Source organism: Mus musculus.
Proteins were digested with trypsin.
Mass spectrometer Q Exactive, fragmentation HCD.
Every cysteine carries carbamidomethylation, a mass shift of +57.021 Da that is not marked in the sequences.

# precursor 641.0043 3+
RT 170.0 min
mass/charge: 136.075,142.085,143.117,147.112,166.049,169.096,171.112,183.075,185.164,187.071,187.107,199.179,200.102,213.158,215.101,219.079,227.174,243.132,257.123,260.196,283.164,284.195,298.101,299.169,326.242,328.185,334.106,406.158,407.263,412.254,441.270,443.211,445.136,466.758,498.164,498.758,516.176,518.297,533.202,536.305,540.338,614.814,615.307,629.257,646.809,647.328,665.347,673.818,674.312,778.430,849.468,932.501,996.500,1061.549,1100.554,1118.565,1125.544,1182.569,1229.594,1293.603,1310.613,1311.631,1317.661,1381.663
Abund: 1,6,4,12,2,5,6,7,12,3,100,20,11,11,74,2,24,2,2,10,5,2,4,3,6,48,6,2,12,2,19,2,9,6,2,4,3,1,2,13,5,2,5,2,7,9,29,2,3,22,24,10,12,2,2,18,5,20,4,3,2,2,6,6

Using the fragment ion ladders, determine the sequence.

The precursor m/z of 641.0043 at charge 3+ translates to a neutral mass of 1919.991 Da.

For the y series, read from the C-terminus and start from water plus a proton (19.018):
y1 147.112: +128.094 = K
y2 260.196: +113.084 = L/I
y3 407.263: +147.067 = F
y4 536.305: +129.042 = E
y5 665.347: +129.042 = E
y6 778.430: +113.083 = L/I
y7 849.468: +71.038 = A
y8 996.500: +147.032 = M(+15.99)
y9 1125.544: +129.044 = E
y10 1182.569: +57.025 = G
y11 1310.613: +128.044 = Q
y12 1381.663: +71.050 = A
Delta (MH+ - last y): 539.34 = residues left unassigned

b ions: N-terminus first, starting mass one proton (1.007):
b2 215.101: +214.094 = a gap that fits D + V (order open)
b3 328.185: +113.084 = L/I
b4 441.270: +113.085 = L/I
b5 540.338: +99.068 = V

Putting the steps together: [214.094]LLVAQGEM(ox)ALEEFLK. This is not a full sequence. Each L may be isoleucine.

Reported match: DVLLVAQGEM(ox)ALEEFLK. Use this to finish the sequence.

- DV: calculated 214.095, observed 214.094
Calculated mass 1919.991 Da; observed 1919.991 Da.

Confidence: 99%
Assignments:
mz,ion
143.117,internal VA-CO
147.112,y1
171.112,internal VA
185.164,internal VL-CO
187.071,internal GE
187.107,a2
199.179,internal LL-CO
200.102,internal AQ
213.158,internal VL
215.101,b2
219.079,internal M(ox)A
227.174,internal LL
243.132,internal LE
257.123,internal AQG
260.196,y2
284.195,internal LVA
299.169,internal VAQ
326.242,internal VLL
328.185,b3
334.106,internal GEM(ox)
406.158,internal EEF
407.263,y3
412.254,internal LVAQ
441.270,b4
443.211,internal ALEE
466.758,y8-CH4SO++
498.758,y8++
518.297,y4-H2O
536.305,y4
540.338,b5
646.809,y11-H2O++
665.347,y5
778.430,y6
849.468,y7
932.501,y8-CH4SO
996.500,y8
1061.549,y9-CH4SO
1118.565,y10-CH4SO
1125.544,y9
1182.569,y10
1293.603,y11-NH3
1310.613,y11
1317.661,y12-CH4SO
1381.663,y12